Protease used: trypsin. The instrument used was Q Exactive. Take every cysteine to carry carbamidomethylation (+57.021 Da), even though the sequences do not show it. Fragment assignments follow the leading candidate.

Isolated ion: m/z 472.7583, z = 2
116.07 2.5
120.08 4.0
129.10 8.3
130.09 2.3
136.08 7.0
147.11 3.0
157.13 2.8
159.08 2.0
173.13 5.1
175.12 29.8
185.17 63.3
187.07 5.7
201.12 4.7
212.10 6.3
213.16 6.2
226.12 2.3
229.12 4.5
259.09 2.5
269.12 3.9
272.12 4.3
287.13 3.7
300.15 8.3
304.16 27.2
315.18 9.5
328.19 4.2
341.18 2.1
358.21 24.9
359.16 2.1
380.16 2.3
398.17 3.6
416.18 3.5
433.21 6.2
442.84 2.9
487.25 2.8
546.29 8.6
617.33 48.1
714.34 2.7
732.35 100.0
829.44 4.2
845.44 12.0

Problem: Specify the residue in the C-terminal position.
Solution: Arginine [R].

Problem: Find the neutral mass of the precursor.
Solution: With 1.00728 as the proton mass, (m/z − 1.00728) × 2 = 943.502 Da.

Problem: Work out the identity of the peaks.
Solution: y1 +R 175.12; y2 +E 304.16; y3 +E 433.21; y4 +L 546.29; y5 +A 617.33; y6 +D 732.35; y7 +I 845.44; b2 +VI 213.16; b3 +D 328.19; y2-NH3 287.13; y3-NH3 416.18; y6-H2O 714.34; a2 185.17; internal DA-CO 159.08; internal DA 187.07; internal ID-CO 201.12; internal ID 229.12; internal EE 259.09; internal IDA 300.15

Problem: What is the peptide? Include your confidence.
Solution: VIDALEER
Reliability: confident

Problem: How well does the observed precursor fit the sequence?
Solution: Using the theoretical m/z of 472.7560, one obtains an error of +4.9 ppm.